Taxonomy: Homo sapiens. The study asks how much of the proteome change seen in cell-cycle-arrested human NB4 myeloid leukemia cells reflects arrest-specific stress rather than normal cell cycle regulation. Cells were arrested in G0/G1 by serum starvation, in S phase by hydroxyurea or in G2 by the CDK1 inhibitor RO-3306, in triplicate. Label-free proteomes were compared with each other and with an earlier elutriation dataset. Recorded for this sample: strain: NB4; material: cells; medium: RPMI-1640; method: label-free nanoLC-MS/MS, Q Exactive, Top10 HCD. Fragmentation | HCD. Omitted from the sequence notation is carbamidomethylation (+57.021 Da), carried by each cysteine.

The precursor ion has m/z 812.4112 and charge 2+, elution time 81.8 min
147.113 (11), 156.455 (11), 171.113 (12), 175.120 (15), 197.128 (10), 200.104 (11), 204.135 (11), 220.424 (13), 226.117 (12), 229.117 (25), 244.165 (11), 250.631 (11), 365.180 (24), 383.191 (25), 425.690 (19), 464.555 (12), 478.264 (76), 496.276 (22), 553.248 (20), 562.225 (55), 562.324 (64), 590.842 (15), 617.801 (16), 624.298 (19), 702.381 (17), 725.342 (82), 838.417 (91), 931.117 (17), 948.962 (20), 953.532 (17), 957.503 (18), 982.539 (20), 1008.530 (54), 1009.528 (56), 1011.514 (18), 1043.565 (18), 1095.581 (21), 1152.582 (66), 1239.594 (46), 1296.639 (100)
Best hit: LDVGSGSGILTACFAR (confidence 0.99)
PTMs: only the fixed ones; Elemental formula: C69H114N20O23S; Theoretical neutral mass: 1622.8086 Da; Error: -0.5 ppm; Share of listed intensity explained: 53%; Protein match: Protein-L-isoaspartate(D-aspartate) O-methyltransferase (PCMT1, P22061); Location: 83-98; Protein's organism: Homo sapiens; Precursor neutral mass: 1622.808 Da
Ions assigned:
  175.120 y1
  553.248 y4
  624.298 y5
  725.342 y6
  838.417 y7
  1008.530 y9
  1095.581 y10
  1152.582 y11
  1239.594 y12
  1296.639 y13
  229.117 b2
  982.539 b11-18
  171.113 int(GI)
  1009.528 y9 M+1